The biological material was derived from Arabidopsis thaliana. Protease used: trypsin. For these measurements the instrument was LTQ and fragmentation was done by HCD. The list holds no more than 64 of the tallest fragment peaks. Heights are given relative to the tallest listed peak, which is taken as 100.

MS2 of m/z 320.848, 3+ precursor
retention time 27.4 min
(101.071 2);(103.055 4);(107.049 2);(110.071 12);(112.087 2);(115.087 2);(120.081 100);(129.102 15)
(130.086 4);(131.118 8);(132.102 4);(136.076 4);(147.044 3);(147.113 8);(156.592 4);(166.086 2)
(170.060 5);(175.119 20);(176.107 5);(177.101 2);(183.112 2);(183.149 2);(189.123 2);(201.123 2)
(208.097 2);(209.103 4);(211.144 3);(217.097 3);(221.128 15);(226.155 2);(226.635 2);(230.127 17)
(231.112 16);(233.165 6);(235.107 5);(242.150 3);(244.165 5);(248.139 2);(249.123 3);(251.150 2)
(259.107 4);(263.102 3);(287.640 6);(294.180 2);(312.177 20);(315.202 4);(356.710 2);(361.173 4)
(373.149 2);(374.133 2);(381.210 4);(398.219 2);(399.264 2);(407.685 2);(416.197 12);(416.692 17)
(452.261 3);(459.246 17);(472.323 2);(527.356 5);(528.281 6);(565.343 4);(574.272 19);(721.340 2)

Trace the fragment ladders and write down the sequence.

The precursor m/z of 320.848 at charge 3+ translates to a neutral mass of 959.522 Da.

With water plus a proton (19.018) as the starting point, the y ladder from the C-terminus reads:
y1 147.113: +128.095 = K
y2 244.165: +97.052 = P
y3 315.202: +71.037 = A
y4 452.261: +137.059 = H
y5 565.343: +113.082 = L/I
Intact peptide (MH+) less the final y ion: 395.19 = a gap (residues unknown)

The steps fix <395.19>LHAPK, where a mass stands for residues that they leave open. Read L as L or I.

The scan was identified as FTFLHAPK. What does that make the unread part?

The gap of 395.19 is FTF, calculated 395.185.
Its calculated mass is 959.523 Da, and the precursor gives 959.522.

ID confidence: 0.99
What each peak is:
y1	147.113
y2	244.165
y3	315.202
y4	452.261
y4^2+	226.635
y5	565.343
y6^2+	356.710
b2	249.123
y1-18	129.102
y1-17	130.086
y2-18	226.155
b2-18	231.112
a2	221.128
internal FLH	398.219
H immonium	110.071
F immonium	120.081